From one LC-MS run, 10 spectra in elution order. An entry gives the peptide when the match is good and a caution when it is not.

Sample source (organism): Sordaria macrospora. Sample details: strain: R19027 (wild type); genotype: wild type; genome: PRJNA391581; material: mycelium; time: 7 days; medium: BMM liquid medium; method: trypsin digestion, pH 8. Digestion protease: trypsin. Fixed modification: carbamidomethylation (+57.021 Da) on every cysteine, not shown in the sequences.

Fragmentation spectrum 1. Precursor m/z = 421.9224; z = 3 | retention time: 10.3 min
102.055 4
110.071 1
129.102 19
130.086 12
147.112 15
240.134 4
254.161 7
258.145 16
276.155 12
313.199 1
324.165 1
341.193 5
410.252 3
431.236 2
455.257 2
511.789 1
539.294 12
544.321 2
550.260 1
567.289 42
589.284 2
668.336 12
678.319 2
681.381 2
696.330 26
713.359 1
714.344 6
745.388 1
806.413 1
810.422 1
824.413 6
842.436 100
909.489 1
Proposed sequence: KLIVEHIQQR
Certainty: strong, 90%
Modifications: none
Formula: C56H98N18O15
Backbone bonds with an ion: 6 of 9
Source protein: 6-phosphofructo-2-kinase domain-containing protein (SMACR_02421, A0A8S8ZI60)
Location: 322-331
Measured neutral mass: 1262.745 Da
Residues whose order the peaks leave open: K1-L2, Q8-R10
Identified fragments:
341.193  y5++
102.055  immonium E
544.321  y4+
431.236  y3+
681.381  y5+
110.071  immonium H
909.489  y7+
810.422  y6+
511.789  y8++

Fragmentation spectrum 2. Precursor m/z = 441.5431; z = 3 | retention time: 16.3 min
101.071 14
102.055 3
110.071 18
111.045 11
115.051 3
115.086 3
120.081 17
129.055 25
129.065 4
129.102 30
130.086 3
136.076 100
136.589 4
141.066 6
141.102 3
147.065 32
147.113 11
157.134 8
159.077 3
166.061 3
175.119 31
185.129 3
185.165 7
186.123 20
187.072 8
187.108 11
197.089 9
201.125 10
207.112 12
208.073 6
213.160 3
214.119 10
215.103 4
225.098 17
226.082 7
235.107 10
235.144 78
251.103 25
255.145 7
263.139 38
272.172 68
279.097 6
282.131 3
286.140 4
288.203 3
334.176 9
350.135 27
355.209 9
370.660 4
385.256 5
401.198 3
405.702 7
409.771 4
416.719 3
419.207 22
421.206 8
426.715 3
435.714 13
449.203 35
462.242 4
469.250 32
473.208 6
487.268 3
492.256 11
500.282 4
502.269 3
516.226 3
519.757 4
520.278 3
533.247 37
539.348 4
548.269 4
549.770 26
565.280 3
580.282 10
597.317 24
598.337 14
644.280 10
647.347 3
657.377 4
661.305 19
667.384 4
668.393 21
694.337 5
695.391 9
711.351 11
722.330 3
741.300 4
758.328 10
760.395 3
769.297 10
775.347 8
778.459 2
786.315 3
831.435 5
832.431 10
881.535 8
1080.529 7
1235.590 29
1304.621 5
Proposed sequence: VYADVNQNM(+15.99)PR
Certainty: very strong, 99%
Modifications: oxidation on M9
Formula: C55H87N17O19S
Backbone bonds with an ion: 9 of 10
Source protein: Casein kinase II subunit alpha (SMACR_02854, A0A8S8ZX55)
Location: 4-14
Measured neutral mass: 1321.607 Da
Residues whose order the peaks leave open: V1-Y2
Identified fragments:
136.076  immonium Y
235.144  a2+
272.172  y2+
263.139  b2+
533.247  y4+
449.203  b4+
469.250  y4-CH4SO+
175.119  y1+
350.135  int(YAD)
419.207  y3+
661.305  y5+
101.071  immonium Q
711.351  y6-CH4SO+
758.328  y6-NH3+
644.280  y5-NH3+
334.176  b3+
355.209  y3-CH4SO+
775.347  y6+
421.206  a4+
255.145  y2-NH3+
286.140  int(ADV)
548.269  b5+
136.589  y2++
520.278  a5+
401.198  y3-H2O+
516.226  y4-NH3+

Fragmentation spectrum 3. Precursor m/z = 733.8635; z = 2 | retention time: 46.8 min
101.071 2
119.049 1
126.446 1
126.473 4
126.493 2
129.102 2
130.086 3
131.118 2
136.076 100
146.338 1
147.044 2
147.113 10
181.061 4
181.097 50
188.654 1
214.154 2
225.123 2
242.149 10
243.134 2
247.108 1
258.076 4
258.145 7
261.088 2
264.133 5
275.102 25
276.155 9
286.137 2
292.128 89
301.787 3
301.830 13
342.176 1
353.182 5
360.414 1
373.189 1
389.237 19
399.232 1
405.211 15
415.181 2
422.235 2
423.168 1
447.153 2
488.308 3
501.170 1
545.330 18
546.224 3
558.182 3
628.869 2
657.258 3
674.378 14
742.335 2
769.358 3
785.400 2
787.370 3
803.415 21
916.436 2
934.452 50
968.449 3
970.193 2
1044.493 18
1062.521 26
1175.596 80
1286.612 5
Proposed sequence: YQLQMEEGVIEK
Certainty: very strong, 99%
Modifications: none
Formula: C64H103N15O22S
Backbone bonds with an ion: 10 of 11
Source protein: Phosphoribosylaminoimidazole carboxylase (SMACR_02914, A0A8S9A0F3)
Location: 600-611
Measured neutral mass: 1465.712 Da
Residues whose order the peaks leave open: Y1-Q2
Identified fragments:
136.076  immonium Y
292.128  b2+
1175.596  y10+
934.452  y8+
1062.521  y9+
275.102  b2-NH3+
803.415  y7+
389.237  y3+
545.330  y5+
1044.493  y9-H2O+
405.211  b3+
674.378  y6+
242.149  int(QL)
147.113  y1+
276.155  y2+
258.145  y2-H2O+
264.133  a2+
130.086  y1-NH3+
488.308  y4+
129.102  y1-H2O+
214.154  int(QL-CO)
785.400  y7-H2O+
243.134  int(IE)
261.088  int(ME)
225.123  int(IE-H2O)
447.153  int(MEEG)
101.071  immonium Q
916.436  y8-H2O+
415.181  int(EEGV)
286.137  int(EGV)
373.189  int(LQM)

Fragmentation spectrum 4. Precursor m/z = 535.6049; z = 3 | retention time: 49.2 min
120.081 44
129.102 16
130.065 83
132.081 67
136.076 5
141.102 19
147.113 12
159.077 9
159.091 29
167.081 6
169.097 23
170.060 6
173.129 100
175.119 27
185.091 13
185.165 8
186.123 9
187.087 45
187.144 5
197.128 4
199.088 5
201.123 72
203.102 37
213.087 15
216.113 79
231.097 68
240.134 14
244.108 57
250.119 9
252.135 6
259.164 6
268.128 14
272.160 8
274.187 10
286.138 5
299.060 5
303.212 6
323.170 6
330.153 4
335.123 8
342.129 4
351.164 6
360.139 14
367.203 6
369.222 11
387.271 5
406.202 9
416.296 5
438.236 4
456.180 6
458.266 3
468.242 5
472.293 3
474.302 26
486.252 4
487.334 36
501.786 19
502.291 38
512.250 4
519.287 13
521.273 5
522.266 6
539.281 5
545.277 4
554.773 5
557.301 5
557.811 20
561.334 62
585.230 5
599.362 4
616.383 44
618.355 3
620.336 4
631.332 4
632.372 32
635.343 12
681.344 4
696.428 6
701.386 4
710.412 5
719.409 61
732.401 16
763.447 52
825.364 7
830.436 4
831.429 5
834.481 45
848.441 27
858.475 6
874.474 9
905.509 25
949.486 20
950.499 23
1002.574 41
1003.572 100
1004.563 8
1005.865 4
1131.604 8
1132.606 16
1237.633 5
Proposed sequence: GWTEEPAAFEALRK
Certainty: very strong, 99%
Modifications: none
Formula: C73H109N19O22
Backbone bonds with an ion: 11 of 13
Source protein: Mitochondrial protein import protein MAS5 (SMACR_00364, A0A8S8ZR98)
Location: 346-359
Measured neutral mass: 1603.793 Da
Residues whose order the peaks leave open: G1-W2, T3-E4
Identified fragments:
216.113  a2+
244.108  b2+
763.447  y6+
834.481  y7+
616.383  y5+
120.081  immonium F
1002.574  y9+
487.334  y4+
159.091  immonium W
905.509  y8+
501.786  y9++
129.102  y1-H2O+
360.139  int(TEE)
240.134  int(PAA)
147.113  y1+
1131.604  y10+
456.180  b4-H2O+
303.212  y2+
416.296  y3+
557.301  y10-H2O++
585.230  b5-H2O+
342.129  int(TEE-H2O)
599.362  y5-NH3+
681.344  y12++

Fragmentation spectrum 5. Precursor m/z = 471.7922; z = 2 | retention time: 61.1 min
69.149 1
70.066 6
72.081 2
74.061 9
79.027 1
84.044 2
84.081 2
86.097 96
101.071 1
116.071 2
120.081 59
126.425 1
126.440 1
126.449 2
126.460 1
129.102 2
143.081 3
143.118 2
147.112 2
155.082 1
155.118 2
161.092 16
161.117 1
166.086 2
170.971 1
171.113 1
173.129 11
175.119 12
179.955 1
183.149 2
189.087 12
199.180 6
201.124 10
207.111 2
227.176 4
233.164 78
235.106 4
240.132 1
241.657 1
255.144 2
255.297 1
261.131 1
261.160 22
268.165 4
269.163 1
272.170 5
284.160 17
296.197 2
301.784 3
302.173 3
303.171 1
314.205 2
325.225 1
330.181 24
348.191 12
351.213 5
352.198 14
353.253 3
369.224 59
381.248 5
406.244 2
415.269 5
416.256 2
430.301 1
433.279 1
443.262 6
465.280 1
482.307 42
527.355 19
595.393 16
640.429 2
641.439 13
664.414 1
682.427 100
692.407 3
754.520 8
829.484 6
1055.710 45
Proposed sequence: LFSILPPR
Certainty: very strong, 99%
Modifications: none
Formula: C46H75N11O10
Backbone bonds with an ion: 7 of 7
Source protein: IVY1 protein (SMACR_05470, A0A8S8ZIE2)
Location: 353-360
Measured neutral mass: 941.570 Da
Residues whose order the peaks leave open: none
Identified fragments:
682.427  y6+
86.097  immonium L/I
233.164  a2+
369.224  y3+
120.081  immonium F
482.307  y4+
330.181  b3-H2O+
261.160  b2+
595.393  y5+
352.198  y3-NH3+
348.191  b3+
175.119  y1+
173.129  int(SI-CO)
201.124  int(SI)
70.066  immonium P
443.262  b4-H2O+
829.484  y7+
199.180  int(IL-CO)
272.170  y2+
351.213  y3-H2O+
227.176  int(IL)
235.106  int(FS)
314.205  int(SIL)
296.197  int(SIL-H2O)
207.111  int(FS-CO)
255.144  y2-NH3+
406.244  y7-H2O++
664.414  y6-H2O+
465.280  y4-NH3+
241.657  y4++

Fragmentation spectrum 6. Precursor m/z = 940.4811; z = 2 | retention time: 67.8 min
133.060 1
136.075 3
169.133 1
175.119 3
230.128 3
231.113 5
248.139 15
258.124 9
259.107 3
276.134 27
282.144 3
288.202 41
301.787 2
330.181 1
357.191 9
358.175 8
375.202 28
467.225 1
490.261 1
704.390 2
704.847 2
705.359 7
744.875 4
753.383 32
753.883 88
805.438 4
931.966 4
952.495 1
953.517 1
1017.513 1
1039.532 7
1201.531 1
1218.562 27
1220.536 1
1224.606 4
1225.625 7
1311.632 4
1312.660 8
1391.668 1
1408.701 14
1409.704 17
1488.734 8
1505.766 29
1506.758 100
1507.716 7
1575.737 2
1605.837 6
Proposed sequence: QFVPPSGQSFTTLSDLR
Certainty: very strong, 99%
Modifications: none
Formula: C84H130N22O27
Backbone bonds with an ion: 12 of 16
Source protein: Metallo-beta-lactamase domain-containing protein (SMACR_05009, A0A8S9A6B3)
Location: 34-50
Measured neutral mass: 1878.948 Da
Residues whose order the peaks leave open: Q1-F2, G7-Q8, T12-L13, S14-D15
Identified fragments:
288.202  y2+
753.383  y14++
1505.766  y14+
375.202  b3+
276.134  b2+
1409.704  y13+ isotope
248.139  a2+
1408.701  y13+
357.191  b3-H2O+
258.124  b2-H2O+
1488.734  y14-NH3+
358.175  b3-NH3+
1039.532  y9+
1224.606  y11+
931.966  p-NH3++
1311.632  y12+
805.438  y7+
744.875  y14-NH3++
282.144  int(PPS)
259.107  b2-NH3+
175.119  y1+
704.390  y6+
1575.737  b15-NH3+
704.847  y13++
490.261  y4+
467.225  int(PPSGQ)
952.495  y8+
1391.668  y13-NH3+

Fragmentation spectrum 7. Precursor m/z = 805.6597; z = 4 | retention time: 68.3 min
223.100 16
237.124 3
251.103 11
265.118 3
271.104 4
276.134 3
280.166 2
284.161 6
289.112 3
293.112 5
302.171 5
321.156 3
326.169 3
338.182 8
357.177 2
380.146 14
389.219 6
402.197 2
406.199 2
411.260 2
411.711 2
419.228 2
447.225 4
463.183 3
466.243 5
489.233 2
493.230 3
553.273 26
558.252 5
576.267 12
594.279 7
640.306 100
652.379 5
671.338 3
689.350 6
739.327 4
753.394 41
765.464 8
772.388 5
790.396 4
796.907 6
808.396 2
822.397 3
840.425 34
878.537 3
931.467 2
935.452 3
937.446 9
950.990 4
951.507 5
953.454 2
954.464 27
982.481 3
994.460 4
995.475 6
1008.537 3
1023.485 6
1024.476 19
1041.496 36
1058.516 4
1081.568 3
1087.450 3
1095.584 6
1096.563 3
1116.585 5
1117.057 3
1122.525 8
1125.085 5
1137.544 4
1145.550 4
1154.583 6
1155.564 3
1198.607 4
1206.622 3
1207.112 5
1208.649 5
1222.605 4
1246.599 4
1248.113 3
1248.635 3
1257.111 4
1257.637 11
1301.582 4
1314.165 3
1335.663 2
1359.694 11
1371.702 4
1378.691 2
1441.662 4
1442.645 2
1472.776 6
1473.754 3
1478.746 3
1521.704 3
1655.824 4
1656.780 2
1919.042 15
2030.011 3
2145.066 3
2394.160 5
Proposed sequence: TISYELTYSNEPTRPTVLLSNSLSSQYR
Certainty: very strong, 99%
Modifications: none
Formula: C141H223N37O49
Backbone bonds with an ion: 16 of 27
Source protein: AB hydrolase-1 domain-containing protein (SMACR_04114, A0A8S8ZHP4)
Location: 11-38
Measured neutral mass: 3218.610 Da
Residues whose order the peaks leave open: T1-S3, Y4-E5, L6-T7, N10-E11, P12-R14, P15-L18, Y27-R28
Identified fragments:
640.306  y5+
753.394  y6+
1041.496  y9+
840.425  y7+
954.464  y8+
553.273  y4+
1024.476  y9-NH3+
1919.042  y17+
380.146  int(SYE)
576.267  b5-H2O+
251.103  int(SY)
937.446  y8-NH3+
338.182  y2+
594.279  b5+
284.161  b3-H2O+
1154.583  y10+
689.350  b6-H2O+
1023.485  y9-H2O+
951.507  y17-NH3++
466.243  y3+
302.171  b3+
1125.085  y20++
1116.585  y20-NH3++
652.379  int(PTRPTV)
293.112  int(YE)
790.396  b7-H2O+
1137.544  y10-NH3+
447.225  b4-H2O+
1301.582  b11+
1058.516  b9+
1655.824  b14+
493.230  int(ISYE)
1248.113  y22-H2O++
1248.635  y22-NH3++
2145.066  y19-NH3+
321.156  y2-NH3+
1206.622  y21++
822.397  y7-H2O+
265.118  int(TY)
237.124  int(TY-CO)
1081.568  y19++
406.199  int(YEL)
402.197  int(LSNS)
411.260  int(PTVL)
953.454  b8-H2O+
808.396  b7+
411.711  y7-H2O++

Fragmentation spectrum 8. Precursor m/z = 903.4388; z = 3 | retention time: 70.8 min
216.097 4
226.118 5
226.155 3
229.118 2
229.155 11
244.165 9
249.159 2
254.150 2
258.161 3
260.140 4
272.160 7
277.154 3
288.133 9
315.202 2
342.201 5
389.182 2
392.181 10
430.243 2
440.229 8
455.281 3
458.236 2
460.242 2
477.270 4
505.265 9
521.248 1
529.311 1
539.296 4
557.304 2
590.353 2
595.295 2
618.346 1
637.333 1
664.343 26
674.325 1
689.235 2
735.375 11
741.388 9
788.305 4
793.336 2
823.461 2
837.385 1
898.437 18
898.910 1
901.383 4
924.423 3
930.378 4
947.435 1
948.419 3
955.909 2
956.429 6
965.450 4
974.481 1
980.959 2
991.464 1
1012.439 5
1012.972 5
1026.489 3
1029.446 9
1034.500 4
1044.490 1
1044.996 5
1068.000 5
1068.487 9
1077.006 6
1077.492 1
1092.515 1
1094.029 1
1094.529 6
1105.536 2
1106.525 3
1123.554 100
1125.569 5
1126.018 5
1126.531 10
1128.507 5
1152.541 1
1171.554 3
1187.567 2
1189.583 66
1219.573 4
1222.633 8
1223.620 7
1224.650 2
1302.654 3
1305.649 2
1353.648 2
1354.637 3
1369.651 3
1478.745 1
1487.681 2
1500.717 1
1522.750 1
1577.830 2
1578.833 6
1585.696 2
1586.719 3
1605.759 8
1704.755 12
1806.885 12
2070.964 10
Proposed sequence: GLTWVQIDM(+15.99)TGHMVPQYAPSAAYR
Certainty: weak, 45%
Lower-ranked matches: GLTWVQIDMTGHM(+15.99)VPQYAPSAAYR, weak, 45%
The doubt is over which residue is modified.
Source protein: Carboxypeptidase (SMACR_06613, A0A8S8ZLP6)
Location: 494-517
Measured neutral mass: 2707.295 Da
Identified fragments (top candidate):
1123.554  y10+
664.343  y6+
898.437  y8+
735.375  y7+
244.165  a3+
440.229  b4-H2O+
1222.633  y11+
272.160  b3+
1068.000  y19-NH3++
1126.018  y20++
539.296  b5-H2O+
1354.637  p++
1026.489  y9+
1106.525  y10-NH3+
254.150  b3-H2O+
430.243  a4+
458.236  b4+
557.304  b5+
1353.648  y12+
389.182  int(PQY)
955.909  y17++
1105.536  y10-H2O+
529.311  a5+
1094.029  y20-CH4SO++
947.435  y17-NH3++
Likely interfering peptide: YLDLLPTSYPPAETAR/2 at m/z 903.97, with b2+ 277.154, b3+ 392.181, b4+ 505.265, b5+ 618.346, y7+ 741.388, y11+ 1189.583, y12+ 1302.654

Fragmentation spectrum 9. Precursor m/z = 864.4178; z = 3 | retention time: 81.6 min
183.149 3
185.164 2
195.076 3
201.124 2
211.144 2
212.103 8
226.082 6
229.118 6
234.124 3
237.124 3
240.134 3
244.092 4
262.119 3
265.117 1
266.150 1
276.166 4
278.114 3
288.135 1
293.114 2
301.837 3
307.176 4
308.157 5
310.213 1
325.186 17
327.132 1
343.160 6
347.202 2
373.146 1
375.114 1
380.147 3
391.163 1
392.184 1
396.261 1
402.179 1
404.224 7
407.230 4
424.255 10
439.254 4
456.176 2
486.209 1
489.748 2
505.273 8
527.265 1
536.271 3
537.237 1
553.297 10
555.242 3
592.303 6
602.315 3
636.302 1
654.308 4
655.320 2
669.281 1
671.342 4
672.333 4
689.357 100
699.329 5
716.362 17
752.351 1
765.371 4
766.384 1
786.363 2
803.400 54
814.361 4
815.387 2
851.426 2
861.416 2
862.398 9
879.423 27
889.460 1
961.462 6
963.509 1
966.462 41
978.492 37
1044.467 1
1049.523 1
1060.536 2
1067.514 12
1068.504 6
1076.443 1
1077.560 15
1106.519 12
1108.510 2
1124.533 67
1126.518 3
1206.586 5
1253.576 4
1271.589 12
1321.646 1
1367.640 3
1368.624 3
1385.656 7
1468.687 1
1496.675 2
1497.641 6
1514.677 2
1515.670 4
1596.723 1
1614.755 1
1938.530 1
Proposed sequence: NPLVEYYVVENFGTYNPSTGATR
Certainty: very strong, 99%
Modifications: none
Formula: C117H171N29O38
Backbone bonds with an ion: 19 of 22
Source protein: Endo-1,4-beta-xylanase (SMACR_06865, A0A8S8ZXH1)
Location: 116-138
Measured neutral mass: 2590.232 Da
Residues whose order the peaks leave open: N1-P2, E10-N11, T22-R23
Identified fragments:
689.357  y7+
1124.533  y11+
803.400  y8+
966.462  y9+
978.492  b8+
879.423  b7+
325.186  b3+
716.362  b6+
1077.560  b9+
1067.514  y10+
1271.589  y12+
1106.519  y11-H2O+
553.297  b5+
424.255  b4+
862.398  b7-NH3+
212.103  b2+
505.273  y5+
404.224  y4+
229.118  int(VE)
592.303  y6+
961.462  b8-NH3+
226.082  int(EN-H2O)
343.160  int(VEN)
308.157  b3-NH3+
699.329  b6-NH3+
244.092  int(EN)
672.333  y7-NH3+
671.342  y7-H2O+
276.166  y2+
407.230  b4-NH3+
439.254  int(PLVE)
307.176  b3-H2O+
234.124  int(NF-CO)
555.242  int(VEYY)
262.119  int(NF)
536.271  b5-NH3+
1367.640  y13-H2O+
195.076  b2-NH3+
278.114  int(YN)
237.124  int(TY-CO)
602.315  int(PLVEY)
183.149  int(PL-CO)
1368.624  y13-NH3+
211.144  int(PL)
456.176  int(EYY)
201.124  int(VE-CO)
347.202  y3+
1514.677  y14+
1496.675  y14-H2O+
1060.536  b9-NH3+
851.426  a7+
293.114  int(EY)
861.416  b7-H2O+
1596.723  y15-NH3+
392.184  int(VEY)
327.132  int(YY)
391.163  int(ENF)
636.302  y12++
310.213  int(PLV)
396.261  a4+
265.117  int(TY)

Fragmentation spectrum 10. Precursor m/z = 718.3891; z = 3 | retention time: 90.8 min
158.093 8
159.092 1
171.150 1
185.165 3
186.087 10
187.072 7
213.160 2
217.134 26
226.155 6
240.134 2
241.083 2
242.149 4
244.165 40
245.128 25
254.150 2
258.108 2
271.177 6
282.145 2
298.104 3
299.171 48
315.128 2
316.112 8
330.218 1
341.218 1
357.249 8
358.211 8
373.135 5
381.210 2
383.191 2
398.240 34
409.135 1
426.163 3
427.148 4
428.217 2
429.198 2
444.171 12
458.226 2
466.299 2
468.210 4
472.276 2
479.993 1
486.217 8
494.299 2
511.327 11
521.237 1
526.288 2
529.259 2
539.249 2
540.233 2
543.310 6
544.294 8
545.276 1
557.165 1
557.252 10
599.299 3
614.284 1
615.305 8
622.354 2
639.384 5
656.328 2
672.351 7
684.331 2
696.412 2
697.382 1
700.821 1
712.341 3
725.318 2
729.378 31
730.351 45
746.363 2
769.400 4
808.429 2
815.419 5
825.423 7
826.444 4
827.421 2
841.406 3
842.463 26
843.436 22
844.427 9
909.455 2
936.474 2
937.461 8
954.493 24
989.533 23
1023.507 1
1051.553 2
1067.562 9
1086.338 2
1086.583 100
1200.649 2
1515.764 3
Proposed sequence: NALVIQGEEIPFLGEADIPK
Certainty: very strong, 99%
Modifications: none
Formula: C98H157N23O31
Backbone bonds with an ion: 15 of 19
Source protein: DNA damage-inducible protein 1 (SMACR_01698, A0A8S8ZYK0)
Location: 309-328
Measured neutral mass: 2152.145 Da
Residues whose order the peaks leave open: N1-A2, G7-E9, P19-K20
Identified fragments:
1086.583  y10+
299.171  b3+
244.165  y2+
398.240  b4+
729.378  y7+
217.134  int(PF-CO)
842.463  y8+
245.128  int(PF)
954.493  b9+
989.533  y9+
444.171  int(QGEE)
511.327  b5+
186.087  b2+
158.093  a2+
358.211  int(IPF)
316.112  int(GEE)
357.249  y3+
937.461  b9-NH3+
672.351  y6+
187.072  int(GE)
226.155  y2-H2O+
543.310  y5+
271.177  a3+
373.135  int(GEAD)
639.384  b6+
242.149  int(IQ)
298.104  int(GEE-H2O)
185.165  int(LV-CO)
213.160  int(LV)
429.198  int(GEEI)
472.276  y4+
622.354  b6-NH3+
282.145  b3-NH3+
494.299  b5-NH3+
428.217  int(IQGE)
936.474  b9-H2O+
315.128  int(QGE)
526.288  y5-NH3+
258.108  int(GEA)
381.210  b4-NH3+
341.218  int(VIQ)